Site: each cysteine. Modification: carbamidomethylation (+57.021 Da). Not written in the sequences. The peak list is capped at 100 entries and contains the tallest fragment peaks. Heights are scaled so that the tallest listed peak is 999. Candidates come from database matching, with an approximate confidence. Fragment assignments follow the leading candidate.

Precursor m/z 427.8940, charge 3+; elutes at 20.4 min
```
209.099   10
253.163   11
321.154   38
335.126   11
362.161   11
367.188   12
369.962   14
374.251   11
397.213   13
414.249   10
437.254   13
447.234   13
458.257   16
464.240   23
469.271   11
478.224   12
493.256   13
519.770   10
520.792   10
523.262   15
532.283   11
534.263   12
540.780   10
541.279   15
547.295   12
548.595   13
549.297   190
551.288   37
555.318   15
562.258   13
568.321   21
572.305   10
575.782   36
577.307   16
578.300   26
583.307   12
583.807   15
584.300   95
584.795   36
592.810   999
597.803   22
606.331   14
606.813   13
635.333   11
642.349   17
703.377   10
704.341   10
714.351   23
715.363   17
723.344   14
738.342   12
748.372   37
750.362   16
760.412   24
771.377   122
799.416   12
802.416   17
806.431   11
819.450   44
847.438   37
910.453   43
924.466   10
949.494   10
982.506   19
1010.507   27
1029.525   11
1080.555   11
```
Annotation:
- y3 +VYR, 437.254
- y4 +N, 551.288
- y5 +Y, 714.351
- y6 +G, 771.377
- y7++ +R, 464.240
- y8++ +L, 520.792
- y9++ +G, 549.297
- y10++ +S, 592.810
- b6, 568.321
- y2-NH3, 321.154
- y4-NH3, 534.263
- y7-NH3, 910.453
- y9-NH3, 1080.555
- y9-NH3++, 540.780
- y10-H2O++, 583.807
- y10-NH3++, 584.300
- SGLR internal, 414.249
Peptide call: PSGLRGYNVYR
Conf.: 99%
Formula: C57H88N18O16; Precursor mass error: -1.9 ppm; Intensity explained: 67%; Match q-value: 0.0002; Observed mass: 1280.660 Da; Stretches of unproven order: V9-R11

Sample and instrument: Biological source: Mycobacterium phage Bxb1. Experimental condition: material: purified phage particles; extract: SDS lysate, S-trap tryptic digest. The digest was prepared with trypsin. Instrument used: timsTOF Pro 2.